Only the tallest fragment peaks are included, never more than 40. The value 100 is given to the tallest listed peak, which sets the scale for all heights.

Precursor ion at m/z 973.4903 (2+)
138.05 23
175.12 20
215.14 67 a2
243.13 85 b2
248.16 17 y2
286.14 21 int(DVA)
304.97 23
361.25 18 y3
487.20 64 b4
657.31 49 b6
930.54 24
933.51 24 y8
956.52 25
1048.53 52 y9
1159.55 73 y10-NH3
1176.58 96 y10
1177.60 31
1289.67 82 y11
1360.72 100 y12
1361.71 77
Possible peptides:
#1 LEEDVAIQDDSNQKLTK 99%
PTMs: none
Calculated mass: 1944.9640 Da
Matched intensity: 77%
Bond coverage: 9 of 16
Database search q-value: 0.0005
Source protein: Myosin motor domain-containing protein (DPMN_026642, A0A9D4RDQ0)
Residues: 876-892
Protein's organism: Dreissena polymorpha
Residues whose order the peaks leave open: L1-E2, E3-D4, D10-K14, T16-K17

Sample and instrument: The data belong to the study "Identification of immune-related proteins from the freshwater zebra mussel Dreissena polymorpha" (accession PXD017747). The origin of the sample is Dreissena polymorpha. Enzymatic digestion was performed using trypsin. Acquired on Q Exactive HF.